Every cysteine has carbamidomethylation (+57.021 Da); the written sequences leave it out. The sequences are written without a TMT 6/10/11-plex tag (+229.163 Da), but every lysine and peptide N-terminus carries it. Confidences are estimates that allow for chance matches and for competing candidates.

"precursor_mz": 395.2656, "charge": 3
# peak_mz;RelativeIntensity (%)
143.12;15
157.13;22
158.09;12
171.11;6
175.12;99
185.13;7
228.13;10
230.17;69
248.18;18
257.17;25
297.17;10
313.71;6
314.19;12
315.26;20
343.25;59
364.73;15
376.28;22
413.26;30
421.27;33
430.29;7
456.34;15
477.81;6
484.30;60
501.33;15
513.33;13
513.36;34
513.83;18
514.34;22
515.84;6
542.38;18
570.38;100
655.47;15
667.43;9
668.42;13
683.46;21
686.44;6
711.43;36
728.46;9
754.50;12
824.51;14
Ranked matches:
#1 LLGGLAVRR (secure)
Monoisotopic mass: 1182.7764 Da
Precursor error: -1.2 ppm
Bond coverage: 7 of 8
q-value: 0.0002
Protein: Small ribosomal subunit protein uS3 (RPS3, P23396)
Fragment ions: {"175.12": "y1 +R", "430.29": "y3 +VR", "501.33": "y4 +A", "728.46": "y7 +GGL", "364.73": "y7²⁺", "421.27": "y8²⁺ +L", "343.25": "b1 +L", "456.34": "b2 +L", "513.36": "b3 +G", "570.38": "b4 +G", "683.46": "b5 +L", "754.50": "b6 +A", "158.09": "y1-NH3", "314.19": "y2-NH3", "413.26": "y3-NH3", "484.30": "y4-NH3", "711.43": "y7-NH3", "824.51": "y8-NH3", "315.26": "a1", "542.38": "a4", "655.47": "a5", "143.12": "internal-LG-CO", "157.13": "internal-LA-CO", "171.11": "internal-LG", "185.13": "internal-LA", "228.13": "internal-LGG", "230.17": "tag ion"}

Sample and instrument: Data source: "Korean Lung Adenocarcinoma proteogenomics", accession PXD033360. Organism: Homo sapiens. Recorded for this sample: material: lung tissue; clinical group: never-smoker lung adenocarcinoma without EGFR or ALK alteration; extract: tryptic peptides, high-pH reversed-phase fraction, global proteome; fraction: 4. Enzyme used for proteolysis: trypsin. MS/MS on Q Exactive, fragmentation by HCD.